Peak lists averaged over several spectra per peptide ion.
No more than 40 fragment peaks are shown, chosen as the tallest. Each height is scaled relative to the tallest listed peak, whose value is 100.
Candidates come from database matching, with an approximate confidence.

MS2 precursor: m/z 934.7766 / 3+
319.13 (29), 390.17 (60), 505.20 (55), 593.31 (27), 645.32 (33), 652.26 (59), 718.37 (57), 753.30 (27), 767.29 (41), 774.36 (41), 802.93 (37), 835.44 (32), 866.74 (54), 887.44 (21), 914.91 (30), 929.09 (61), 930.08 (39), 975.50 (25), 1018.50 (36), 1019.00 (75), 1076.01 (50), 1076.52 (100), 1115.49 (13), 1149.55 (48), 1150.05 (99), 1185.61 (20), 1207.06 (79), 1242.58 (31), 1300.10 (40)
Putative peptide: GFNADFDGDQMAVHLPLSLEAQAEAR
Est. probability: 0.90
Elemental formula: C121H184N34O41S
Share of listed intensity explained: 81%
Bonds covered: 12 of 25
Residues whose order the peaks leave open: G1-F2, G8-M11, A12-H14, L15-L17, A21-R26
Identified fragments:
1076.52	y20 2+ isotope
1150.05	y21 2+ isotope
1207.06	y22 2+
1019.00	y19 2+ isotope
929.09	prec-NH3 3+
390.17	b4
652.26	b6
505.20	b5
866.74	y24 3+
1076.01	y20 2+
1149.55	y21 2+
767.29	b7
774.36	y7
802.93	y15 2+
1018.50	y19 2+
645.32	y6
1242.58	y23 2+
914.91	b17 2+
319.13	b3
753.30	b14 2+
887.44	y8

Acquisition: This sample is of Zea mays origin. The method of fragmentation was CID.